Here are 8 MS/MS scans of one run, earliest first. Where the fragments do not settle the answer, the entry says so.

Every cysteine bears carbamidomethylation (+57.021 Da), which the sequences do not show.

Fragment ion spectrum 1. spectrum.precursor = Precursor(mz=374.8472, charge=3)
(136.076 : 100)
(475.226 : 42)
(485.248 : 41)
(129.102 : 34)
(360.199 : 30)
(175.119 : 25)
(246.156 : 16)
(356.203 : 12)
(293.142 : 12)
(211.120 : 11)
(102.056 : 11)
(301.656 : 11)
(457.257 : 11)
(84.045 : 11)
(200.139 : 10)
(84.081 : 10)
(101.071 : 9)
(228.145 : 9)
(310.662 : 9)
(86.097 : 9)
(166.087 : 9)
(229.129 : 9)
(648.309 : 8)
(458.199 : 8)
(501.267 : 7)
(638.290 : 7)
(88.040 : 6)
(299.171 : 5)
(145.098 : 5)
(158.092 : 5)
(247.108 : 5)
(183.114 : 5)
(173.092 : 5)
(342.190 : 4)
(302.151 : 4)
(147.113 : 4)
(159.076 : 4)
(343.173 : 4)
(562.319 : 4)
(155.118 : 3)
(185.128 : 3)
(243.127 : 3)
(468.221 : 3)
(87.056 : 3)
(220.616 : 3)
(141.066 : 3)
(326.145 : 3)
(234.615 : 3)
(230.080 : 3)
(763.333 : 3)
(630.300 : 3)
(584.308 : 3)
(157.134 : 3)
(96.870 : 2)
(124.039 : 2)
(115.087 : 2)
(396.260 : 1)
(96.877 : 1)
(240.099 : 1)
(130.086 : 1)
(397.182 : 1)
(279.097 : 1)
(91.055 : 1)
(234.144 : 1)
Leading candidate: ARQEYDNAR (confidence 0.99)
Calculated mass: 1121.5214 Da
Precursor neutral mass: 1121.520 Da
Peak identities:
ion	m/z
immonium E-H2O	84.045
immonium N	87.056
immonium D	88.040
immonium Q	101.071
immonium E	102.056
immonium Y	136.076
y1-NH3+	158.092
y1+	175.119
b2-NH3+	211.120
b2+	228.145
y2-NH3+	229.129
internal-DN	230.080
b4-NH3++	234.615
b4++	243.127
y2+	246.156
internal-YD	279.097
y3-H2O+	342.190
y3-NH3+	343.173
b3+	356.203
y3+	360.199
y4-NH3+	458.199
b4-NH3+	468.221
y4+	475.226
b4+	485.248
b5-H2O+	630.300
y5+	638.290
b5+	648.309
b6+	763.333

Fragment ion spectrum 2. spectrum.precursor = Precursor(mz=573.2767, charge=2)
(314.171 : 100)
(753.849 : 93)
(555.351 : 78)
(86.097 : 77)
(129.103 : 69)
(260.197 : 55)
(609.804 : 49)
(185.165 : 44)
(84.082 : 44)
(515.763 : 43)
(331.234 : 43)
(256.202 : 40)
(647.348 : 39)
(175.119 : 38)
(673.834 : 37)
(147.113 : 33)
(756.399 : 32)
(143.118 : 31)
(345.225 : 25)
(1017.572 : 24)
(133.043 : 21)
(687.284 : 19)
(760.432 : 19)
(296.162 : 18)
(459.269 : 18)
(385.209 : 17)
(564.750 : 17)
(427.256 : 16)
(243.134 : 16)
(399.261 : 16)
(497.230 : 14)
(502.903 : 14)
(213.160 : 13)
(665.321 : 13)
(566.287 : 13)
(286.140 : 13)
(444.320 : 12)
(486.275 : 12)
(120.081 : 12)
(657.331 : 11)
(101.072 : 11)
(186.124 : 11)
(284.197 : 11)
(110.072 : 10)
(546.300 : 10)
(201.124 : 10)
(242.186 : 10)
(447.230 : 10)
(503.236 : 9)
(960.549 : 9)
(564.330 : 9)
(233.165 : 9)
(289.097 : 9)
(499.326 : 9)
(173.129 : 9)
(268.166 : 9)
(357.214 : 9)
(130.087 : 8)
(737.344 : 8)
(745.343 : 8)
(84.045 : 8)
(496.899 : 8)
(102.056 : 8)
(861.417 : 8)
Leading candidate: DRWNDAVNR (confidence 0.90)
Calculated mass: 1144.5374 Da
Precursor neutral mass: 1144.539 Da
Peak identities:
ion	m/z
y1+	175.119
y4+	459.269
y8++	515.763
b5+	687.284

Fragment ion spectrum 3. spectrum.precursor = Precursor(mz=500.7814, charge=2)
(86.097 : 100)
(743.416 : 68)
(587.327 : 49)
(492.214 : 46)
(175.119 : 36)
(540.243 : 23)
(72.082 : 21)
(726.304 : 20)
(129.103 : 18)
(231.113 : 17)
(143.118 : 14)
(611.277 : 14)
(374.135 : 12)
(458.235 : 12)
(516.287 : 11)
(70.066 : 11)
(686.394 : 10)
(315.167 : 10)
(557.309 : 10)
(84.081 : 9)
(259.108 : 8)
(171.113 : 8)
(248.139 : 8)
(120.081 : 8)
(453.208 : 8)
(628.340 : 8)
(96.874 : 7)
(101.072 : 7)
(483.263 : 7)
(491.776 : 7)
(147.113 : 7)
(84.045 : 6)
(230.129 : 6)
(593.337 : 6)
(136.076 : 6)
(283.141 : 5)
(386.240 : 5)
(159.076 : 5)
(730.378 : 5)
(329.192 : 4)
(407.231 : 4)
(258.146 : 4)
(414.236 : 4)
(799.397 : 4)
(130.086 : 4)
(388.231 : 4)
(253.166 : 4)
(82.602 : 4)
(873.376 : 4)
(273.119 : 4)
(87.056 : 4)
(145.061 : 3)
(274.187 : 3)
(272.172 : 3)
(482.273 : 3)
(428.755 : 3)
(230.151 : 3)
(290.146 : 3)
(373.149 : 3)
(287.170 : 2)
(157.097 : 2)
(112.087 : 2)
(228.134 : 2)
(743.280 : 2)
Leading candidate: SGIGVAQNVR (confidence 0.99)
Calculated mass: 999.5461 Da
Precursor neutral mass: 999.548 Da
Peak identities:
ion	m/z
immonium V	72.082
immonium Q-NH3	84.045
immonium L/I	86.097
immonium N	87.056
immonium Q	101.072
immonium R-NH3	112.087
internal-GV-CO	129.103
internal-GI-CO	143.118
b2+	145.061
internal-GV	157.097
internal-GI	171.113
y1+	175.119
internal-GIG	228.134
a3+	230.151
b3+	258.146
y2+	274.187
a4+	287.170
b4+	315.167
a5+	386.240
y3+	388.231
b5+	414.236
y8++	428.755
parent-H2O++	491.776
y4+	516.287
y5+	587.327
y6+	686.394
y7+	743.416
Another precursor seems to contribute: QFDASYDR, 2+, precursor 501.22. Ions: y2+ 290.146, y3+ 453.208, y4+ 540.243, y5+ 611.277, y6+ 726.304, y7+ 873.376

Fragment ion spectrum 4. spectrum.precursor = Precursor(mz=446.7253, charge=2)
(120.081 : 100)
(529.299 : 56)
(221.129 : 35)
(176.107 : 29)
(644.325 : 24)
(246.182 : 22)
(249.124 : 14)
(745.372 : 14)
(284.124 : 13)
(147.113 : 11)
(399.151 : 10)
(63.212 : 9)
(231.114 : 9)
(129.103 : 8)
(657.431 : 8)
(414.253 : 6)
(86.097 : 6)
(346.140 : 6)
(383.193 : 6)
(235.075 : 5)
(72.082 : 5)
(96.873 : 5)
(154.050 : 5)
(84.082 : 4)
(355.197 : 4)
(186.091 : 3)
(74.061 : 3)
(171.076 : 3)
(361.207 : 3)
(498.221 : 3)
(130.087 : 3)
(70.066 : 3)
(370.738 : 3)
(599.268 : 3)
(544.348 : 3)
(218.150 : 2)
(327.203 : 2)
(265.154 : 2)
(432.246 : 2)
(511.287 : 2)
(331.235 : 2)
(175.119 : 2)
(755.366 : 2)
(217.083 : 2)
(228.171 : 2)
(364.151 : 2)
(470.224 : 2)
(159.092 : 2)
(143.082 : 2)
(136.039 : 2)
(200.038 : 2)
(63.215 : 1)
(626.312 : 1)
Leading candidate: FTDPADVK (confidence 0.99)
Calculated mass: 891.4338 Da
Precursor neutral mass: 891.436 Da
Peak identities:
ion	m/z
immonium P	70.066
immonium V	72.082
immonium T	74.061
immonium K-NH3	84.082
immonium F	120.081
y1-H2O+	129.103
y1-NH3+	130.087
y1+	147.113
internal-TD	217.083
a2+	221.129
y2-H2O+	228.171
b2-H2O+	231.114
y2+	246.182
b2+	249.124
y5++	265.154
internal-DPA	284.124
b3-H2O+	346.140
y3+	361.207
b3+	364.151
internal-PADV	383.193
internal-DPAD	399.151
y4+	432.246
y5-H2O+	511.287
y5+	529.299
y6-H2O+	626.312
y6+	644.325
y7+	745.372

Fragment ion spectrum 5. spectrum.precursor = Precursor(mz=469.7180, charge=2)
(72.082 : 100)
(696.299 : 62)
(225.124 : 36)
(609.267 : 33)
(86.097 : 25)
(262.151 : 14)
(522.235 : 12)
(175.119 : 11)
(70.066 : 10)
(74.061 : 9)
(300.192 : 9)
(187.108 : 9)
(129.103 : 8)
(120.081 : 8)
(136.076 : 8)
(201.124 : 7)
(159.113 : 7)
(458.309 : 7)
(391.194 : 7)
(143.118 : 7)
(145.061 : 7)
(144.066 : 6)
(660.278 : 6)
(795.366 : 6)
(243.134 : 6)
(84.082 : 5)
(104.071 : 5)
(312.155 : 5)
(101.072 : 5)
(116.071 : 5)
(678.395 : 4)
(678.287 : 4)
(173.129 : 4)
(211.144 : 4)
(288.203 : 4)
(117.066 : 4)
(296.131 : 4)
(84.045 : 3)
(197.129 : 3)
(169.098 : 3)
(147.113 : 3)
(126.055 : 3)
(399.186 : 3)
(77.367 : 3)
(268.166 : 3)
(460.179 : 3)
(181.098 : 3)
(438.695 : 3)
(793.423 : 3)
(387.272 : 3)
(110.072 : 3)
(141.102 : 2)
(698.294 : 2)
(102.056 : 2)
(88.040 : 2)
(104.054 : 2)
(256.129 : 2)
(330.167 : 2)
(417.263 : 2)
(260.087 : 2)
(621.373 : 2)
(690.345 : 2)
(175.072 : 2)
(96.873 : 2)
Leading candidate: [Acetyl]-TVSSMESR (confidence 0.99)
Calculated mass: 937.4175 Da
Precursor neutral mass: 937.421 Da
Peak identities:
ion	m/z
immonium V	72.082
immonium T	74.061
immonium E-H2O	84.045
immonium E	102.056
immonium M	104.054
a1+	116.071
b1+	144.066
internal-VS-CO	159.113
internal-VS-H2O	169.098
internal-SS	175.072
y1+	175.119
internal-VS	187.108
b2-H2O+	225.124
b2+	243.134
y2+	262.151
y5-H2O++	296.131
b3-H2O+	312.155
b3+	330.167
y3+	391.194
b4-H2O+	399.186
y4+	522.235
y5+	609.267
y6-H2O+	678.287
y6+	696.299
y7+	795.366

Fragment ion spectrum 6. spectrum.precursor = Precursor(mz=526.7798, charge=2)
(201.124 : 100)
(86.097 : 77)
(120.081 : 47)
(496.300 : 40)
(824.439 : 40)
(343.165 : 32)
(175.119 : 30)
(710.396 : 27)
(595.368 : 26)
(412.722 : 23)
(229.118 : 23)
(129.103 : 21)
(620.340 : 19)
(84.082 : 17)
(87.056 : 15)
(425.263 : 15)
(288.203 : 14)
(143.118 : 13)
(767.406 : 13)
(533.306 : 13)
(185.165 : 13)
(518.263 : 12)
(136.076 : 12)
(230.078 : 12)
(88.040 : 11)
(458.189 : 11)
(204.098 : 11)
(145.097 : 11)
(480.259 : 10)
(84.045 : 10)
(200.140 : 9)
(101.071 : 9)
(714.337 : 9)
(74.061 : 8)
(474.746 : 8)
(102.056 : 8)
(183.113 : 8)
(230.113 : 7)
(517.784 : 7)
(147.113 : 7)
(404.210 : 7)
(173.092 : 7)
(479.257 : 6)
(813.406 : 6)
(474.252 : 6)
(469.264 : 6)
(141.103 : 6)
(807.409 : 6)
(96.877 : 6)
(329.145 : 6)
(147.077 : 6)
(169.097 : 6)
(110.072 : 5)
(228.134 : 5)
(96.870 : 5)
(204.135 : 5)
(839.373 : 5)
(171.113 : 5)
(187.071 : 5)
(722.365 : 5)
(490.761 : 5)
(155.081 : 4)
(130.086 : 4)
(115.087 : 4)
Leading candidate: DLNDVAHLR (confidence 0.99)
Calculated mass: 1051.5411 Da
Precursor neutral mass: 1051.545 Da
Peak identities:
ion	m/z
immonium L/I	86.097
immonium N	87.056
a1+	88.040
immonium H	110.072
internal-VA-CO	143.118
internal-VA	171.113
y1+	175.119
internal-LN-CO	200.140
a2+	201.124
internal-LN	228.134
b2+	229.118
internal-ND	230.078
y2+	288.203
internal-NDV	329.145
b3+	343.165
y7-NH3++	404.210
y7++	412.722
y3+	425.263
b4+	458.189
y8++	469.264
y4+	496.300
parent-NH3++	518.263
y5+	595.368
y6+	710.396
y7-NH3+	807.409
y7+	824.439

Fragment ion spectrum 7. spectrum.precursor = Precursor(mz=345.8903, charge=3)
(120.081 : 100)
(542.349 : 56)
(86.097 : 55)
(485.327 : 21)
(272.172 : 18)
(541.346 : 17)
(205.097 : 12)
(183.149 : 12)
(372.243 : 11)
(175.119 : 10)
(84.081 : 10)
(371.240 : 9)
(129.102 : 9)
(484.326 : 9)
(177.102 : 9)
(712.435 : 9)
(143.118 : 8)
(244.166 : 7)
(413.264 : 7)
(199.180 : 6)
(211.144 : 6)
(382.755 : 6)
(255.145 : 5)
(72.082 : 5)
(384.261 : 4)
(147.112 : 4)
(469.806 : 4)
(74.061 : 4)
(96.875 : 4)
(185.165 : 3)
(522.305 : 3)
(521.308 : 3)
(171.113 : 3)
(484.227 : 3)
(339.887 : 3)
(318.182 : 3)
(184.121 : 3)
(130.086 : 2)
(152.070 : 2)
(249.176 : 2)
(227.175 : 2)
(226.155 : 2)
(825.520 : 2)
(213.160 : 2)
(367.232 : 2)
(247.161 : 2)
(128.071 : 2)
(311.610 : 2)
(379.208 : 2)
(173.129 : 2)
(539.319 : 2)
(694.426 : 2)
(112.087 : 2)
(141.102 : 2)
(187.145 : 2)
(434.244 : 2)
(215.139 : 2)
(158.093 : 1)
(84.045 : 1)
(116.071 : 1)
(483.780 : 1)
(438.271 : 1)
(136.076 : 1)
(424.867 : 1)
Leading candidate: LPLPLIANGK (confidence 0.65) / none of these (confidence 0.35)
Precursor neutral mass: 1034.649 Da
Peak identities:
ion	m/z
y1++	74.061
immonium K-NH3	84.081
immonium L/I	86.097
y1-H2O+	129.102
y1-NH3+	130.086
y1+	147.112
a2+	183.149
b2+	211.144
parent-H2O+++	339.887
y8++	413.264
y7+	712.435
y8+	825.520

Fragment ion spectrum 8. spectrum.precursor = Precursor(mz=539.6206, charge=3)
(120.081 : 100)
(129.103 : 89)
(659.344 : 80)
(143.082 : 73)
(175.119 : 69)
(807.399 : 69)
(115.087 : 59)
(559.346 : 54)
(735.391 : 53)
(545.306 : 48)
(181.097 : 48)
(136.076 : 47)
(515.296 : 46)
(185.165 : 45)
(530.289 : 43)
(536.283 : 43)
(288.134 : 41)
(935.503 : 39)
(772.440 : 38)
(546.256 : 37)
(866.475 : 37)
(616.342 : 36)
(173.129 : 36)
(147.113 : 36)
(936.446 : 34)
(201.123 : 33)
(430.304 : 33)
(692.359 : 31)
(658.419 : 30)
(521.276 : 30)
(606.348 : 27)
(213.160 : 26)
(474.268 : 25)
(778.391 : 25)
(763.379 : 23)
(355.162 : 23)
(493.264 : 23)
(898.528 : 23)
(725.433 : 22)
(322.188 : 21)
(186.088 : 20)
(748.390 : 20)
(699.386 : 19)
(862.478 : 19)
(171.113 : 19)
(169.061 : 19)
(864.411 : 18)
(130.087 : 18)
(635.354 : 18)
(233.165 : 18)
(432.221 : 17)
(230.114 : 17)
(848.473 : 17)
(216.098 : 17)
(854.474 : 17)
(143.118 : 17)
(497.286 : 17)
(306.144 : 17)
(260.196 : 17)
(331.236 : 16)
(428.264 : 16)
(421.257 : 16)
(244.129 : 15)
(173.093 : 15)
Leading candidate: GQDKISDTNVEVALK (confidence 0.90)
Calculated mass: 1615.8417 Da
Precursor neutral mass: 1615.840 Da
Peak identities:
ion	m/z
y1-H2O+	129.103
y1-NH3+	130.087
y1+	147.113
b2-NH3+	169.061
b2+	186.088
y2+	260.196
y3+	331.236
y4+	430.304
y5+	559.346
y6+	658.419
Another precursor seems to contribute: QSFVAAAVER, 2+, precursor 539.29. Ions: y1+ 175.119, b2+ 216.098, y4+ 474.268, y5+ 545.306, y6+ 616.342, y8+ 862.478

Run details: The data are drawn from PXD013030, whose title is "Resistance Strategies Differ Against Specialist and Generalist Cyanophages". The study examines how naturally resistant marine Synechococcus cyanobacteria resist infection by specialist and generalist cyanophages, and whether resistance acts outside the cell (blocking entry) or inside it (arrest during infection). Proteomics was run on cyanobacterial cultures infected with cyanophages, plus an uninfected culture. Experimental condition: organism: Synechococcus; treatment: cyanophage infection. Proteolytic enzyme: trypsin. Tandem mass spectra were obtained on Q Exactive by means of HCD fragmentation.